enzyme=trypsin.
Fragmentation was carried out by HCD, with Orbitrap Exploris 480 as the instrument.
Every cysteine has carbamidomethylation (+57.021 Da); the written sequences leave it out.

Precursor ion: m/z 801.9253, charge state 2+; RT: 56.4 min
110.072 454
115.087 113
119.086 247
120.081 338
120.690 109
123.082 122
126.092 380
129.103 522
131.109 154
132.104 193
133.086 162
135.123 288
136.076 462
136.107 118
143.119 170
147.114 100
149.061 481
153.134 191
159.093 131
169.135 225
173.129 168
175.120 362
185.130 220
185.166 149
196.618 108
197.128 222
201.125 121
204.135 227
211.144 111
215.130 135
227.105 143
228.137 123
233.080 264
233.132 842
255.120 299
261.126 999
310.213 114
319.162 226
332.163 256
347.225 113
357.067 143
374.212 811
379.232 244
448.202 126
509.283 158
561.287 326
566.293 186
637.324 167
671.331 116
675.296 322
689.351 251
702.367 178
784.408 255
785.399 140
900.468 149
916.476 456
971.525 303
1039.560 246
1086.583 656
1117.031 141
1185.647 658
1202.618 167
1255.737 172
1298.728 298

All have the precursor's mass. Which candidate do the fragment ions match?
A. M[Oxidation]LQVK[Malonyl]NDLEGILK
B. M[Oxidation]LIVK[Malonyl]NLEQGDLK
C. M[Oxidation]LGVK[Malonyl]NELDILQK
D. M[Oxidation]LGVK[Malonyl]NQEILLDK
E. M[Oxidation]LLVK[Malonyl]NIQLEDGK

E, that is, M[Oxidation]LLVK[Malonyl]NIQLEDGK. For the b and y ions, the match counts are 2 for A, 5 for B, 2 for C, 2 for D and 9 for E.

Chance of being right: 99%
Fragment matches: y1-H2O = 129.103, y1 = 147.114, b2-CH4SO = 197.128, y2 = 204.135, a2 = 233.132, b2 = 261.126, b3-CH4SO = 310.213, y3 = 319.162, b3 = 374.212, y4 = 448.202, y5 = 561.287, y6-H2O = 671.331, y6 = 689.351, y7-H2O = 784.408, y7-NH3 = 785.399, y8 = 916.476